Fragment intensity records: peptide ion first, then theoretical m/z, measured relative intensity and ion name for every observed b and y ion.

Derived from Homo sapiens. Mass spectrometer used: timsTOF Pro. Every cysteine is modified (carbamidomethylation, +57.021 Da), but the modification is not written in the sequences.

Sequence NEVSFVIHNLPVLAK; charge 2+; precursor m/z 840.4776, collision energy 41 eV
244.093 46.7 = b2, 331.234 62.2 = y3,
343.161 61.1 = b3, 430.193 55.6 = b4,
527.355 81.1 = y5, 577.262 30.0 = b5,
640.439 48.9 = y6, 676.330 60.0 = b6,
754.482 100.0 = y7, 789.414 35.5 = b7,
891.541 72.2 = y8, 926.473 96.7 = b8,
1004.625 35.5 = y9, 1040.516 25.6 = b9,
1103.693 33.3 = y10, 1153.600 36.7 = b10,
1250.762 48.9 = y11, 1337.794 83.3 = y12,
1349.721 45.6 = b12, 1462.805 23.3 = b13

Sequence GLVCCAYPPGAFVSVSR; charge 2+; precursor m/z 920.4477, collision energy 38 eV
361.219 19.4 = y3, 430.212 8.1 = b4,
448.251 53.2 = y4, 547.320 19.4 = y5,
590.242 18.5 = b5, 661.280 52.4 = b6,
694.388 16.9 = y6, 765.425 25.0 = y7,
824.343 42.7 = b7, 919.500 41.9 = y9,
1016.552 100.0 = y10, 1018.448 21.0 = b9,
1075.470 11.3 = b10, 1179.616 40.3 = y11,
1250.653 15.3 = y12, 1293.575 7.3 = b12,
1410.683 24.2 = y13, 1479.676 7.3 = b14,
1578.744 8.1 = b15

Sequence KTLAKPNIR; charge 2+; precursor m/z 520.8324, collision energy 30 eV
288.203 35.4 = y2, 414.271 36.6 = b4,
499.299 33.5 = y4, 542.366 15.2 = b5,
627.394 21.3 = y5, 698.431 100.0 = y6,
811.515 28.1 = y7, 912.562 26.8 = y8